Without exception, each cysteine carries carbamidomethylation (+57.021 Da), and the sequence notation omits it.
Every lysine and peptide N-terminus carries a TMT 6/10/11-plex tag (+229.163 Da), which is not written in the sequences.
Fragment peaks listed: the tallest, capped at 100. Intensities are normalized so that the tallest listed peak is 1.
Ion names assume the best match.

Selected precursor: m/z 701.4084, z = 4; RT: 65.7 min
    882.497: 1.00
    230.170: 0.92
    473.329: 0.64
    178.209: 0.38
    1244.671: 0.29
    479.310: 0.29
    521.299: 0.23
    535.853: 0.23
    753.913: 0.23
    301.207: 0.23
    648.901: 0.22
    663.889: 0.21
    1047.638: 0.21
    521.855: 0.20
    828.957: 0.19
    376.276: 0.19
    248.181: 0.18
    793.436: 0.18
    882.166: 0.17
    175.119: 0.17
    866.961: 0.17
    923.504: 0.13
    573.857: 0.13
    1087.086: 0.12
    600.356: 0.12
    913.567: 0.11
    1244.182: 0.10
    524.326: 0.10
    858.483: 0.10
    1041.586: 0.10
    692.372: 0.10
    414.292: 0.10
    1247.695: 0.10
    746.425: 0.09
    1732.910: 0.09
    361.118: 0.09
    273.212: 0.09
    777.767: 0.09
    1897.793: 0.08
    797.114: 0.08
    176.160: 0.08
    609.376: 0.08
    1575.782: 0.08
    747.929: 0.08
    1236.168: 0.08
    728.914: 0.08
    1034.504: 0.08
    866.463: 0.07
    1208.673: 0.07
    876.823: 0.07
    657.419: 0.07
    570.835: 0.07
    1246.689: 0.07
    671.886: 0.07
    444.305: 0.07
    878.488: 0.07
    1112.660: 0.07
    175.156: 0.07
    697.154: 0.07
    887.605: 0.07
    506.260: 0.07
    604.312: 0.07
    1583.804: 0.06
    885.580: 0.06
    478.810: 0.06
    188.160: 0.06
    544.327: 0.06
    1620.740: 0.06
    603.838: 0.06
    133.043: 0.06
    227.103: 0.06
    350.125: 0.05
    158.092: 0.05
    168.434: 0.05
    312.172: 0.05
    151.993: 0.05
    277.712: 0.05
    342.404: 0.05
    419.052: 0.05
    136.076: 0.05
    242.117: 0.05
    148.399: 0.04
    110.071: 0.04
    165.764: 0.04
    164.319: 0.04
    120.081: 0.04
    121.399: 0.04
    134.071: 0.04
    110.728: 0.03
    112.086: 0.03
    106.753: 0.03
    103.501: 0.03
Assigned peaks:
376.276,y1 +K
473.329,y2 +P
887.605,y4 +GK
444.305,y4++
1047.638,y5 +C
524.326,y5++
573.857,y6++ +V
609.376,y7++ +A
753.913,y9++ +CE
1732.910,y11 +PE
866.961,y11++
923.504,y12++ +L
797.114,y15+++ +GEK
301.207,b1 +A
414.292,b2 +I
600.356,b4 +GE
479.310,b5++ +K
535.853,b6++ +L
648.901,b8++ +PE
728.914,b9++ +C
793.436,b10++ +E
828.957,b11++ +A
878.488,b12++ +V
273.212,a1
697.154,prec-NH3++++
361.118,int CEA
544.327,int GEK
133.043,imm C(cam)
230.170,intact tag
Top hit: AIGEKLPECEAVCGKPK
Confidence in the match: near certain, 99%
Other possibilities: none in contention
Modified residues: only the fixed ones; Molecular formula: C112[13C]16H216N26[15N]4O34S2; Precursor error: +3.2 ppm; Matched intensity: 45%; Bond coverage: 13 of 16; Order not shown by the fragments: G3-E4, P7-E8, G14-K15

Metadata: Source organism: Felis catus. The protein sample was treated with trypsin for digestion. The instrument used was Orbitrap Fusion Lumos.